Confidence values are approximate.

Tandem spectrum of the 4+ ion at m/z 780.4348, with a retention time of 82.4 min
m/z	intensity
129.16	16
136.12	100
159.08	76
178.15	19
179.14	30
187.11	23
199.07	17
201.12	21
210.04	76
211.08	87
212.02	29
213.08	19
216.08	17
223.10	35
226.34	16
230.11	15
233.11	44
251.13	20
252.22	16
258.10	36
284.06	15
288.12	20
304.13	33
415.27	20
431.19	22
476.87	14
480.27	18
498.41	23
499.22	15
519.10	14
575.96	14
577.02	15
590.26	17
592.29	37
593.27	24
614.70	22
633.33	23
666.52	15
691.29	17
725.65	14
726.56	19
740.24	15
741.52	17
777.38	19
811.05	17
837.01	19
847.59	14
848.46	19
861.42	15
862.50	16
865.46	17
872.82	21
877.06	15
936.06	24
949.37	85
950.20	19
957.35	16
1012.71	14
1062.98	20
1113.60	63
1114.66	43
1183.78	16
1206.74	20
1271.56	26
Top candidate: YSAWAESVTNLPQVIKQKLTPLYELVK (confidence 0.90)
Mods: none | Elemental formula: C146H232N34O41 | Mass error: -0.4 ppm | Matched intensity: 35% | Backbone bonds with an ion: 7 of 26 | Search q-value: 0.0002 | Organism: Homo sapiens
Annotation:
129.16	16	y1-H2O
136.12	100	imm. Y
159.08	76	imm. W
178.15	19	unknown
179.14	30	unknown
187.11	23	unknown
199.07	17	unknown
201.12	21	unknown
210.04	76	unknown
211.08	87	unknown
212.02	29	unknown
213.08	19	unknown
216.08	17	unknown
223.10	35	a2
226.34	16	unknown
230.11	15	unknown
233.11	44	b2-H2O
251.13	20	b2
252.22	16	unknown
258.10	36	unknown
284.06	15	unknown
288.12	20	unknown
304.13	33	b3-H2O
415.27	20	unknown
431.19	22	unknown
476.87	14	unknown
480.27	18	unknown
498.41	23	unknown
499.22	15	unknown
519.10	14	unknown
575.96	14	unknown
577.02	15	unknown
590.26	17	unknown
592.29	37	unknown
593.27	24	unknown
614.70	22	unknown
633.33	23	y5-H2O or y16^3
666.52	15	y11^2
691.29	17	unknown
725.65	14	unknown
726.56	19	unknown
740.24	15	unknown
741.52	17	unknown
777.38	19	b7-H2O
811.05	17	unknown
837.01	19	y14^2
847.59	14	unknown
848.46	19	unknown
861.42	15	y7
862.50	16	unknown
865.46	17	unknown
872.82	21	unknown
877.06	15	unknown
936.06	24	unknown
949.37	85	y16^2
950.20	19	unknown
957.35	16	unknown
1012.71	14	unknown
1062.98	20	y18^2
1113.60	63	y19^2
1114.66	43	unknown
1183.78	16	unknown
1206.74	20	unknown
1271.56	26	unknown

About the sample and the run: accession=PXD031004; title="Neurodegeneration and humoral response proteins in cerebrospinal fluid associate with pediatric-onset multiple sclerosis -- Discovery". The sample under study is from Homo sapiens. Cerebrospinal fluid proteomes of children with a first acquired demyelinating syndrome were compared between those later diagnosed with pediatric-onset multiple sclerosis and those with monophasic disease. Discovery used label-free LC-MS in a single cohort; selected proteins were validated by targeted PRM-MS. Sample conditions: material: cerebrospinal fluid; time: first demyelinating attack. The sample was digested using trypsin. MS instrument: Orbitrap Fusion. Expect fragment mass errors of up to 0.5 m/z.